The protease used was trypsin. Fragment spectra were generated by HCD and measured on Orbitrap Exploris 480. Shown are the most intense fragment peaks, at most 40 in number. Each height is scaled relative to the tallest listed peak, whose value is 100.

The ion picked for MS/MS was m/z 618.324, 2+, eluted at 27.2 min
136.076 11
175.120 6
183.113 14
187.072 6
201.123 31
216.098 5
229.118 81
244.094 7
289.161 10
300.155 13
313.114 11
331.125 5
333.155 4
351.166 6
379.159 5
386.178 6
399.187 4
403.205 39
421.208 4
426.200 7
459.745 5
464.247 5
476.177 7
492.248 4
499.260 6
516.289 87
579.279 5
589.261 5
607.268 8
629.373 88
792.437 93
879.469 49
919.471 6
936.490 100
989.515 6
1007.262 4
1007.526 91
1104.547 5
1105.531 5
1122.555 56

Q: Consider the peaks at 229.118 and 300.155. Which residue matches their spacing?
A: gap=71.037; residue=alanine (A); residue mass=71.037

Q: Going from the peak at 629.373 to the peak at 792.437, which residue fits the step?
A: The step is 163.064; tyrosine (Y) has residue mass 163.063 and matches it.

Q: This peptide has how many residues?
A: 11 amino acid residues.

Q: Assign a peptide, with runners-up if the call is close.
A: LDAGSYILNNR - firm, 99%

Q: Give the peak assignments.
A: 175.12 (y1) | 289.16 (y2) | 403.21 (y3) | 516.29 (y4) | 629.37 (y5) | 792.44 (y6) | 879.47 (y7) | 936.49 (y8) | 1007.53 (y9) | 1122.56 (y10) | 229.12 (b2) | 300.16 (b3) | 607.27 (b6) | 386.18 (y3-NH3) | 499.26 (y4-NH3) | 919.47 (y8-NH3) | 459.75 (y8-H2O(2+)) | 989.52 (y9-H2O) | 1104.55 (y10-H2O) | 1105.53 (y10-NH3) | 426.20 (b5-H2O) | 589.26 (b6-H2O) | 201.12 (a2) | 579.28 (a6) | 187.07 (int(DA)) | 216.10 (int(AGS)) | 244.09 (int(DAG)) | 331.13 (int(DAGS)) | 379.16 (int(AGSY)) | 421.21 (int(GSYI)) | 136.08 (immonium Y)

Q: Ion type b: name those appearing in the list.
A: b2, b3 and b6.